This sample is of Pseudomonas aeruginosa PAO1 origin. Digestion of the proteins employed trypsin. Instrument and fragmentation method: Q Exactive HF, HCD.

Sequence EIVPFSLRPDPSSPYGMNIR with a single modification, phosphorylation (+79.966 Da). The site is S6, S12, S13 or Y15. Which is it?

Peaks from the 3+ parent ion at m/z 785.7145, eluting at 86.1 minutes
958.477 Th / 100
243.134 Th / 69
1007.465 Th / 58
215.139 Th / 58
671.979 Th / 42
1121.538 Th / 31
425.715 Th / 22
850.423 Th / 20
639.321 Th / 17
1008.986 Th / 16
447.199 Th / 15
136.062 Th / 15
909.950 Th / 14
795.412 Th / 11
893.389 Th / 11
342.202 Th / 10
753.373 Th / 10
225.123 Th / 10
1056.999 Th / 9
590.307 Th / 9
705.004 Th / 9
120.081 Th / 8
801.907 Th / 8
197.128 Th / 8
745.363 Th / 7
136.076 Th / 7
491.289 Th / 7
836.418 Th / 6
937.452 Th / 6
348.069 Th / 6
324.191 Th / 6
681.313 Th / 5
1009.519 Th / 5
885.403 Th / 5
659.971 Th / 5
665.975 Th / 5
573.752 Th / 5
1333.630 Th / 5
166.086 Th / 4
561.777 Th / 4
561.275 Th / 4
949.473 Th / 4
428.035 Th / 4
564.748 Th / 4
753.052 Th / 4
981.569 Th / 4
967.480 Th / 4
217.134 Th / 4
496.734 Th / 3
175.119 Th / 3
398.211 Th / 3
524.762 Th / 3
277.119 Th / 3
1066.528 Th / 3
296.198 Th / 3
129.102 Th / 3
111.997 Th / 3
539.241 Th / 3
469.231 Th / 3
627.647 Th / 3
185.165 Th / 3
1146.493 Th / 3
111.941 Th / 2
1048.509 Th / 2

S6 fits y13++ at 745.363, y14++ at 801.907 and y10 at 1121.538; the alternative, S12, fails to. Modification at S6 explains y13++ at 745.363, y14++ at 801.907 and y10 at 1121.538; modification at S13 does not. Supporting ion data: y7++ at 425.715, y7 at 850.423 and y10 at 1121.538. Fit: S6, not Y15. It sits on S6: EIVPFS[Phospho]LRPDPSSPYGMNIR.

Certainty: near certain, 99%
Fragment matches: 175.119 [y1]; 590.307 [y5]; 753.373 [y6]; 850.423 [y7]; 425.715 [y7++]; 937.452 [y8]; 469.231 [y8++]; 1121.538 [y10]; 561.275 [y10++]; 1333.630 [y12]; 745.363 [y13++]; 801.907 [y14++]; 885.403 [y15++]; 1007.465 [y17++]; 671.979 [y17+++]; 1056.999 [y18++]; 705.004 [y18+++]; 243.134 [b2]; 342.202 [b3]; 836.418 [y15-H3PO4++]; 909.950 [y16-H3PO4++]; 958.477 [y17-H3PO4++]; 225.123 [b2-H2O]; 324.191 [b3-H2O]; 215.139 [a2]; 753.052 [prec-H3PO4+++]; 197.128 [internal-VP]; 681.313 [internal-PFS[Phospho]LR]; 120.081 [imm F]; 136.076 [imm Y]; 561.777 [y10++ isotope]